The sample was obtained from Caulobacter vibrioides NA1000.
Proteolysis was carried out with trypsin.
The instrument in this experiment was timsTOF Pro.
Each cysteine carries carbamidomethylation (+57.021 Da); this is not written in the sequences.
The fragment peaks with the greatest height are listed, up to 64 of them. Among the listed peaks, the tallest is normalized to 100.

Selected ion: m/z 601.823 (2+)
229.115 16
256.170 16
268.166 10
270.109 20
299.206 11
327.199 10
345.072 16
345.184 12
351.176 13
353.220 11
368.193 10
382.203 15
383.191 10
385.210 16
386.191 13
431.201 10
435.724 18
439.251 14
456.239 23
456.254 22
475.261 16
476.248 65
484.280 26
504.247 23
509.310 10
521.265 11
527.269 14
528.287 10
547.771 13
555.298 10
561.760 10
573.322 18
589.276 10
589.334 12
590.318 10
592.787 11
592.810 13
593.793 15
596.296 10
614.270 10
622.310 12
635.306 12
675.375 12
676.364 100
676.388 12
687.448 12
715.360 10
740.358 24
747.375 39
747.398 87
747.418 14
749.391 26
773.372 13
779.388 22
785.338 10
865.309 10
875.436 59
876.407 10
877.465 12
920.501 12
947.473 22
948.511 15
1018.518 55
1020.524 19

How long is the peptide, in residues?
The peptide has 12 residues.

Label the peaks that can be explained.
476.248  y4
589.334  y5 +I
676.364  y6 +S
747.398  y7 +A
947.473  y9 +AE
1018.518  y10 +A
256.170  b3 +LAA
327.199  b4 +A
456.239  b5 +E
596.296  b7-H2O
299.206  a4
592.810  precursor-H2O++

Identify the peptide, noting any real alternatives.
LAAAEASIQ(deam)TAR [95%]

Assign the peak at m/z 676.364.
m/z 676.364 corresponds to y6, i.e. the last 6 residues (SIQTAR), charge 1+.

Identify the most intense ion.
mz=676.364; ion=y6; description=the last 6 residues (SIQTAR), charge 1+

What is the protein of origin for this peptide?
ATP synthase subunit b (atpF, A0A0H3C3F7), residues 129 to 140.